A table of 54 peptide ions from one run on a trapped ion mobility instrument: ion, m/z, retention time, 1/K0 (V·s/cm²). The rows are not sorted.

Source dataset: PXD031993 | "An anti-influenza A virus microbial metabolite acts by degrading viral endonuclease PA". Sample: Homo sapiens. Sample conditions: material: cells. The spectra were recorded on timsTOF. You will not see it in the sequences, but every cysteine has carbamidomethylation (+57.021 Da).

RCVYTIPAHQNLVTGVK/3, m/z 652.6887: 32.0 min, 1/K0 0.970
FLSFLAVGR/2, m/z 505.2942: 67.8 min, 1/K0 0.833
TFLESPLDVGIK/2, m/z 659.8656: 65.6 min, 1/K0 0.960
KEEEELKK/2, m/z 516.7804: 2.0 min, 1/K0 0.843
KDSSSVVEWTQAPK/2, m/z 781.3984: 27.8 min, 1/K0 1.041
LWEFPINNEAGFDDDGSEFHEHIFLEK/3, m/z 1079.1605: 76.2 min, 1/K0 1.094
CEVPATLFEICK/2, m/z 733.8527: 61.6 min, 1/K0 1.009
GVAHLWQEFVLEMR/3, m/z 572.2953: 79.5 min, 1/K0 0.842
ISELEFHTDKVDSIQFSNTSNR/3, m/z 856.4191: 44.8 min, 1/K0 1.007
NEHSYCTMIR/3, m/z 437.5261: 16.0 min, 1/K0 0.777
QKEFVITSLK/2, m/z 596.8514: 33.6 min, 1/K0 0.955
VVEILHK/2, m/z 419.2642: 16.6 min, 1/K0 0.789
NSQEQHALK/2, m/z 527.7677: 6.1 min, 1/K0 0.877
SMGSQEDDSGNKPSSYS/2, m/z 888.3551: 9.4 min, 1/K0 1.065
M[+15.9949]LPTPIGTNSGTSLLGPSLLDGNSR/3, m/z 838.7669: 71.9 min, 1/K0 0.965
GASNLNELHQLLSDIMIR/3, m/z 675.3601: 83.8 min, 1/K0 0.861
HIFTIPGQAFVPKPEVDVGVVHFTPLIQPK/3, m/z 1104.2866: 77.5 min, 1/K0 1.295
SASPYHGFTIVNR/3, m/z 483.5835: 32.6 min, 1/K0 0.790
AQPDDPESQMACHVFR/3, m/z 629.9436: 35.4 min, 1/K0 0.862
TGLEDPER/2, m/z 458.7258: 11.8 min, 1/K0 0.817
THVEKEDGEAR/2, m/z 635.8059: 0.7 min, 1/K0 0.925
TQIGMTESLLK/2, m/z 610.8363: 45.6 min, 1/K0 0.930
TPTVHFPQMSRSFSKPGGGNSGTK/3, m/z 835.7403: 31.0 min, 1/K0 1.090
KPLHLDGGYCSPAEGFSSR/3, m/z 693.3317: 30.1 min, 1/K0 0.905
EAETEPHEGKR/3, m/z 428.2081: 2.0 min, 1/K0 0.760
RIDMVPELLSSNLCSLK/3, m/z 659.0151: 71.5 min, 1/K0 0.870
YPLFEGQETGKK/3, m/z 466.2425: 24.9 min, 1/K0 0.778
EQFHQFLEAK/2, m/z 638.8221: 30.0 min, 1/K0 0.970
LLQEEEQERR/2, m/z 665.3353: 16.0 min, 1/K0 0.962
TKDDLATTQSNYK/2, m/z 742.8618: 9.1 min, 1/K0 1.024
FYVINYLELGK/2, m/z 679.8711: 75.0 min, 1/K0 0.994
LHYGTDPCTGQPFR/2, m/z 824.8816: 26.2 min, 1/K0 1.040
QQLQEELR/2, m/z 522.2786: 17.7 min, 1/K0 0.887
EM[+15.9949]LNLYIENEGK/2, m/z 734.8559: 42.7 min, 1/K0 1.009
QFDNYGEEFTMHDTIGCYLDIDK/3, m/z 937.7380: 72.4 min, 1/K0 1.036
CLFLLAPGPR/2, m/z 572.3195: 63.8 min, 1/K0 0.894
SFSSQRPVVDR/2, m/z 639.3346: 12.4 min, 1/K0 0.957
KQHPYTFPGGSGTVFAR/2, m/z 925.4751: 32.8 min, 1/K0 1.136
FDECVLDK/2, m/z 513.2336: 28.1 min, 1/K0 0.851
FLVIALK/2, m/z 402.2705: 58.4 min, 1/K0 0.767
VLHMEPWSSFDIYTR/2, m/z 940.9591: 67.8 min, 1/K0 1.144
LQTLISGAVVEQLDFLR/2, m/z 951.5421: 85.4 min, 1/K0 1.174
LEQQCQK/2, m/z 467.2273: 2.6 min, 1/K0 0.794
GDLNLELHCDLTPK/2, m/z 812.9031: 43.5 min, 1/K0 1.134
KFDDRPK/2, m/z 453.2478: 6.7 min, 1/K0 0.839
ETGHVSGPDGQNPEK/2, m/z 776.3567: 7.3 min, 1/K0 1.037
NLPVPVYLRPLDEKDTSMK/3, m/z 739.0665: 56.3 min, 1/K0 0.917
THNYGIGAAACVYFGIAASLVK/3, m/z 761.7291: 83.2 min, 1/K0 1.032
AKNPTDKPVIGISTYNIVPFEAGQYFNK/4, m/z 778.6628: 69.8 min, 1/K0 1.015
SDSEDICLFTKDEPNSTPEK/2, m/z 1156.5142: 38.8 min, 1/K0 1.243
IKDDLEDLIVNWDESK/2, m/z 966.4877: 73.7 min, 1/K0 1.147
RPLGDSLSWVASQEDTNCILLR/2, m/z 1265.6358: 67.2 min, 1/K0 1.339
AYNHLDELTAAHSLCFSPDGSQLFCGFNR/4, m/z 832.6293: 70.4 min, 1/K0 1.072
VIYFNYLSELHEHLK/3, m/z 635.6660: 62.4 min, 1/K0 0.880